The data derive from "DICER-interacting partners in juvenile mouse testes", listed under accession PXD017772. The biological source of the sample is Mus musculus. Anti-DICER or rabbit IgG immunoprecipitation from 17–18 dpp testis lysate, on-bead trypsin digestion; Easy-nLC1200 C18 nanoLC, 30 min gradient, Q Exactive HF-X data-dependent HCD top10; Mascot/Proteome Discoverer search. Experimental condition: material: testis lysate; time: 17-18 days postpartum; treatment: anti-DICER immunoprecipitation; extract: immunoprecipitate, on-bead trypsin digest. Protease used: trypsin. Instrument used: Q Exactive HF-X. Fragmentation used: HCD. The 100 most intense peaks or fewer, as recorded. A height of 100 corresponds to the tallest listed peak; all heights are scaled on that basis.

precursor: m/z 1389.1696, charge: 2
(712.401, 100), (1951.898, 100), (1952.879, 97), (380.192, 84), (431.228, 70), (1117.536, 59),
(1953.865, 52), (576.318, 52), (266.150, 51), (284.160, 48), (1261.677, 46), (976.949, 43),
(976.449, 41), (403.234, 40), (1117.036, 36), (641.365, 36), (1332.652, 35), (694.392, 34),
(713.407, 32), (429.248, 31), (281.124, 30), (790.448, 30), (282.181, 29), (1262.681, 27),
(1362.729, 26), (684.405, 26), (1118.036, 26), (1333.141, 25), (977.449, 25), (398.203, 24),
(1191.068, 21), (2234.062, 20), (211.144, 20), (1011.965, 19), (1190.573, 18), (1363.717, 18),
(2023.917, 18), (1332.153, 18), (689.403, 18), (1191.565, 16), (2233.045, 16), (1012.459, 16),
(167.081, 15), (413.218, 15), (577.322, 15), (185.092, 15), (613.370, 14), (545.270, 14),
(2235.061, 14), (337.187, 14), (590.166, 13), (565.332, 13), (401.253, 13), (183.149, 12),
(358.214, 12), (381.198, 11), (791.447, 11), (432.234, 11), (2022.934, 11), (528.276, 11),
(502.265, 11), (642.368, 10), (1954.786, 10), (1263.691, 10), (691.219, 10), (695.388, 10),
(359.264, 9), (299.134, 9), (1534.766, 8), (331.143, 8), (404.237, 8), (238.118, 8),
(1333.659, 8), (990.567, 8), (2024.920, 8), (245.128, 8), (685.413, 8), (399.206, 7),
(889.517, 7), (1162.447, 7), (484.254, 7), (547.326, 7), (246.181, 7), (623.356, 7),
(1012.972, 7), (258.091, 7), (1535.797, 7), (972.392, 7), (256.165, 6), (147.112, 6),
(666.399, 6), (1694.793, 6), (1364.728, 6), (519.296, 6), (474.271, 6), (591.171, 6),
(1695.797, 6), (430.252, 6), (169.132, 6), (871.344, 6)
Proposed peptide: unidentified